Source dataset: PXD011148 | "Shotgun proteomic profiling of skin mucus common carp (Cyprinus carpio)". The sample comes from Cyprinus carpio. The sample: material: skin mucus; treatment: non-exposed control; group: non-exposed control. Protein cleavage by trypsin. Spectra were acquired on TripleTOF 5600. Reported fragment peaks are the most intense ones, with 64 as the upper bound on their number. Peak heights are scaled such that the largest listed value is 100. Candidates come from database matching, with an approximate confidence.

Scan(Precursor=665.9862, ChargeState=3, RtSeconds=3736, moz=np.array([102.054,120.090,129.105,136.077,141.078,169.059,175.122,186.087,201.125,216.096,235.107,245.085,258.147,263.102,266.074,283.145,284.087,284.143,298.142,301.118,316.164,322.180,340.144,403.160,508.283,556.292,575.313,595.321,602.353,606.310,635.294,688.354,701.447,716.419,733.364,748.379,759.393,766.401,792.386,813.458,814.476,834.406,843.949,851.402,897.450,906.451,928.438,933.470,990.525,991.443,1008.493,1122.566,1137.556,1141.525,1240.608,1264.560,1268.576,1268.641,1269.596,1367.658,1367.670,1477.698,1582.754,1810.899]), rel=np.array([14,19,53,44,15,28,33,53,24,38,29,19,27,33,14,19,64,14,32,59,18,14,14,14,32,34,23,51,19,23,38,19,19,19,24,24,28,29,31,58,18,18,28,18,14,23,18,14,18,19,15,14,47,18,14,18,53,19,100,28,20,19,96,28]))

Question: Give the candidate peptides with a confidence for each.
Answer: GQDLSQVMEEIRGNYEK
P(correct): 99%
Alternatives: none

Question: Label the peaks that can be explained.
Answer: 102.054 E immonium; 136.077 Y immonium; 169.059 b2-NH3; 186.087 b2; 258.147 y2-H2O; 284.087 b3-NH3; 301.118 b3; 748.379 y12^2; 1008.493 y8; 1137.556 y9; 1268.576 y10; 1367.658 y11; 1477.698 y12-H2O; 1582.754 y13; 1810.899 y15

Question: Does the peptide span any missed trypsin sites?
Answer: The count is 1, after R12.

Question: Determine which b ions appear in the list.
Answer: b2 and b3.

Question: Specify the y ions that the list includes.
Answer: y8, y9, y10, y11, y12, y13 and y15.